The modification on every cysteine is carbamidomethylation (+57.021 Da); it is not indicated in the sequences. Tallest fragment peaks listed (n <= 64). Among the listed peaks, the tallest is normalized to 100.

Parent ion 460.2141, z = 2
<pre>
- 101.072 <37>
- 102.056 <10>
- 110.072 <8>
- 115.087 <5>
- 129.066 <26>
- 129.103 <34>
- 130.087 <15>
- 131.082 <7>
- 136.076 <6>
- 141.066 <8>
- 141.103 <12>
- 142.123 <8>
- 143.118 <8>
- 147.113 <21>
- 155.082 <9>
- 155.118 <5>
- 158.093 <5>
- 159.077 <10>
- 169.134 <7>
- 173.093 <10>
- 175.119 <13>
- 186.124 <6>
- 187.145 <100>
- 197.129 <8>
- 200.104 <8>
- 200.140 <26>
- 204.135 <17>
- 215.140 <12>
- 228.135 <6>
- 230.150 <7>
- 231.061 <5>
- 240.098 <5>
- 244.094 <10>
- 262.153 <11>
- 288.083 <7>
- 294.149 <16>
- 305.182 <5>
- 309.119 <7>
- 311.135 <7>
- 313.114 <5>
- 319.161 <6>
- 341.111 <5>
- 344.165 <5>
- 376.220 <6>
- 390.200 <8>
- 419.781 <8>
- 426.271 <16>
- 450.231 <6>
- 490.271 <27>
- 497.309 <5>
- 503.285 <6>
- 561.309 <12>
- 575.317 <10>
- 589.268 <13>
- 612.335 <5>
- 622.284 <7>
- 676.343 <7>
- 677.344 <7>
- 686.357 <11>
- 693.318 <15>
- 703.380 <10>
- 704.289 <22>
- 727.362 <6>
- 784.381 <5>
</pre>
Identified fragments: [(101.072, "a2"), (129.066, "b2"), (129.103, "y1-H2O"), (130.087, "y1-NH3"), (147.113, "y1"), (230.150, "y2-CH4SO"), (244.094, "b3"), (288.083, "internal-GDD"), (294.149, "y2"), (341.111, "b4-H2O"), (344.165, "internal-PVM[Oxidation]"), (426.271, "y4-CH4SO"), (490.271, "y4"), (497.309, "y5-CH4SO"), (561.309, "y5"), (612.335, "y6-CH4SO"), (676.343, "y6"), (727.362, "y7-CH4SO"), (784.381, "y8-CH4SO")]
Top candidate: AGDDAPVM[Oxidation]K, 99%
PTMs: oxidation on M8
Molecular formula: C37H62N10O15S
Share of listed intensity explained: 35%
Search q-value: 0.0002
Protein's organism: Chlorella vulgaris
Neutral mass: 918.414 Da
Order taken from the database: A1-G2, P6-V7

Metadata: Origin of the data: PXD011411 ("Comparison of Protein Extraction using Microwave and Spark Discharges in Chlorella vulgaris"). Organism(s): Chlorella vulgaris. Sample details: material: whole cells; treatment: spark discharge; extract: pellet; time: directly processed. Protease: trypsin. Fragment spectra were generated by HCD and measured on Q Exactive.